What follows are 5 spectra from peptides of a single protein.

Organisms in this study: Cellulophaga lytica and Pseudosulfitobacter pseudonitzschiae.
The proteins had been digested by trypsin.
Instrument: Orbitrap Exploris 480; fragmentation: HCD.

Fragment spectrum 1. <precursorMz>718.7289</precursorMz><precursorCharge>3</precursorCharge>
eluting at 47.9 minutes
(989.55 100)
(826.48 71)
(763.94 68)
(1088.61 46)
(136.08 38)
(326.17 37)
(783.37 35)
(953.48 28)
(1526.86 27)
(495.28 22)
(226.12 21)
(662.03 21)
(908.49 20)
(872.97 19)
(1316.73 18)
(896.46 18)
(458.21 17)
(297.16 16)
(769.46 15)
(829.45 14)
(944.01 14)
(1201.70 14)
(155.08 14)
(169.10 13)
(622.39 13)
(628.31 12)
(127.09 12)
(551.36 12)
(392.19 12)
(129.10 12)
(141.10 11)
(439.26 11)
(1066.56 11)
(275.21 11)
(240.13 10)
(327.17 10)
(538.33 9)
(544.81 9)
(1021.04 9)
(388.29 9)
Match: IGPAASMPLDIVYGFAYLKK (99%)
Fragment ions: 275.21 y2 | 388.29 y3 | 551.36 y4 | 622.39 y5 | 769.46 y6 | 826.48 y7 | 989.55 y8 | 495.28 y8(2+) | 1088.61 y9 | 544.81 y9(2+) | 1201.70 y10 | 1316.73 y11 | 1526.86 y13 | 763.94 y13(2+) | 829.45 y14(2+) | 872.97 y15(2+) | 908.49 y16(2+) | 944.01 y17(2+) | 662.03 y18(3+) | 1021.04 y19(2+) | 628.31 b7 | 953.48 b10 | 1066.56 b11 | 129.10 y1-18 | 127.09 int. GP-28 | 141.10 int. PA-28 | 155.08 int. GP | 169.10 int. PA | 226.12 int. GPA | 240.13 int. PAA | 297.16 int. GPAA | 326.17 int. PLD | 458.21 int. PAASM | 538.33 int. PLDIV | 136.08 immonium Y

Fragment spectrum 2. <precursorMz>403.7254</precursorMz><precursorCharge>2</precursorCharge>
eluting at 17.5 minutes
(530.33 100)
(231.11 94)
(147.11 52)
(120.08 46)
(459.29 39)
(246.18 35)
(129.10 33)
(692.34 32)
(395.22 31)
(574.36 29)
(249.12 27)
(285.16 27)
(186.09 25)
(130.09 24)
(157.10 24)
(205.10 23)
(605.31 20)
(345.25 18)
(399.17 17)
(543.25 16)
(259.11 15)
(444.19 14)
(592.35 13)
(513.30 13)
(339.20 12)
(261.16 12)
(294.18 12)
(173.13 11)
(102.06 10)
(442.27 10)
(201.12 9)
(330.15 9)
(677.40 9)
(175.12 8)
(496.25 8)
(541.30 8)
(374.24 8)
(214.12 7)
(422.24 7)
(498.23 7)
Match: EFANVVK (99%)
Fragment ions: 147.11 y1 | 246.18 y2 | 345.25 y3 | 459.29 y4 | 530.33 y5 | 677.40 y6 | 339.20 y6(2+) | 129.10 y1-18 | 130.09 y1-17 | 442.27 y4-17 | 513.30 y5-17 | 259.11 b2-18 | 330.15 b3-18 | 444.19 b4-18 | 543.25 b5-18 | 102.06 a1 | 249.12 a2 | 186.09 int. AN | 214.12 int. NV | 285.16 int. ANV | 120.08 immonium F

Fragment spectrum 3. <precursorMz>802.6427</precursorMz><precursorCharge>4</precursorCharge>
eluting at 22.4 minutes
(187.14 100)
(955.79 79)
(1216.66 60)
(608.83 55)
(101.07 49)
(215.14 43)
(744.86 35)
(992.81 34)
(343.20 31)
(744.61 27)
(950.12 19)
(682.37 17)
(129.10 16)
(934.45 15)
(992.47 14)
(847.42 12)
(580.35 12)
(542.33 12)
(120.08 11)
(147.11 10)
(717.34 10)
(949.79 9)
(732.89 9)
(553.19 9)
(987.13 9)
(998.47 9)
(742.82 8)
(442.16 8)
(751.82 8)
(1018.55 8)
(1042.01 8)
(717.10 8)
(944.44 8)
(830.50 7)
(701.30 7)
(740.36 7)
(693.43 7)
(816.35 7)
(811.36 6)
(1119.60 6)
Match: TIQPNDDVNKSQSSNDTFPTGMHIAAYKK (99%)
Fragment ions: 147.11 y1 | 580.35 y5 | 693.43 y6 | 1018.55 y9 | 1119.60 y10 | 1216.66 y11 | 608.83 y11(2+) | 682.37 y12(2+) | 732.89 y13(2+) | 847.42 y15(2+) | 934.45 y17(2+) | 1042.01 y19(2+) | 955.79 y26(3+) | 717.10 y26(4+) | 215.14 b2 | 343.20 b3 | 129.10 y1-18 | 187.14 a2 | 442.16 int. PNDD | 101.07 immonium Q | 120.08 immonium F | 717.34 y26(4+) isotope

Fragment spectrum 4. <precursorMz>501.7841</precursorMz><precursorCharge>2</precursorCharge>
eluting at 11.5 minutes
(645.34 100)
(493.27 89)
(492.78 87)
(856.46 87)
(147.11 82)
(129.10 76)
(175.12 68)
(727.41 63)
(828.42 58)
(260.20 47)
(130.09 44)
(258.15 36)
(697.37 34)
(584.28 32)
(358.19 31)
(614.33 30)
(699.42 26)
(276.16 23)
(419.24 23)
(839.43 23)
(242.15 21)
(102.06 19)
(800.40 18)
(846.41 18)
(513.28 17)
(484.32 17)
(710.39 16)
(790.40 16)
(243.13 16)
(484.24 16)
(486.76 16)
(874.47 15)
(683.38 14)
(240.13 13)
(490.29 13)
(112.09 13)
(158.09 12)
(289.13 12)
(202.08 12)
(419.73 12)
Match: QLRDTLEK (90%); or QVRETLEK (10%)
Fragment ions (best match): 147.11 y1 | 276.16 y2 | 490.29 y4 | 242.15 b2 | 513.28 b4 | 614.33 b5 | 727.41 b6 | 856.46 b7 | 129.10 y1-18 | 130.09 y1-17 | 258.15 y2-18 | 710.39 b6-17 | 839.43 b7-17 | 419.73 b7-18(2+) | 699.42 a6 | 492.78 precursor-18(2+) | 493.27 precursor-17(2+) | 243.13 int. LE | 102.06 immonium E | 112.09 immonium R-17
Another precursor seems to contribute: SNRPELMR, 2+, precursor 501.76. Ions: 175.12 y1 | 202.08 b2 | 358.19 b3 | 419.24 y3 | 584.28 b5 | 645.34 y5 | 697.37 b6

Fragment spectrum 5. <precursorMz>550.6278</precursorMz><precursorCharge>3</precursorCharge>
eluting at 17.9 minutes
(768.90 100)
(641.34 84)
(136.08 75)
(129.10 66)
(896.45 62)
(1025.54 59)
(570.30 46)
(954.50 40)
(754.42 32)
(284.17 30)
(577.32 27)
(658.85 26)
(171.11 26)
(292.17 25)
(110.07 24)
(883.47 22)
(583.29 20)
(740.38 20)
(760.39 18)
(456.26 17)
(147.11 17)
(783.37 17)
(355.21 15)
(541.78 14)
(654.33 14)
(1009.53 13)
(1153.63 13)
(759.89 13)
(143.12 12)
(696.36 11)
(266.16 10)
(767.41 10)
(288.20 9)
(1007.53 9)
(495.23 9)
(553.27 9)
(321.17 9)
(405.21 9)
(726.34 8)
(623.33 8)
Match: IGYYKAAEIANTAHK (99%)
Fragment ions: 147.11 y1 | 284.17 y2 | 355.21 y3 | 456.26 y4 | 570.30 y5 | 641.34 y6 | 321.17 y6(2+) | 754.42 y7 | 883.47 y8 | 954.50 y9 | 1025.54 y10 | 1153.63 y11 | 577.32 y11(2+) | 658.85 y12(2+) | 740.38 y13(2+) | 768.90 y14(2+) | 171.11 b2 | 767.41 b7 | 896.45 b8 | 1009.53 b9 | 129.10 y1-18 | 266.16 y2-18 | 553.27 y5-17 | 623.33 y6-18 | 1007.53 y10-18 | 759.89 y14-18(2+) | 760.39 y14-17(2+) | 143.12 a2 | 292.17 int. YK | 110.07 immonium H | 136.08 immonium Y

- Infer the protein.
  Fumarate hydratase class II (fumC, F0RAG1, Cellulophaga lytica).

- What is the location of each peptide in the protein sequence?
  IGPAASMPLDIVYGFAYLKK (34-53), TIQPNDDVNKSQSSNDTFPTGMHIAAYKK (128-156), QLRDTLEK (167-174), EFANVVK (178-184), IGYYKAAEIANTAHK (417-431).

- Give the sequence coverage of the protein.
  17% coverage, from 79 of 465 residues.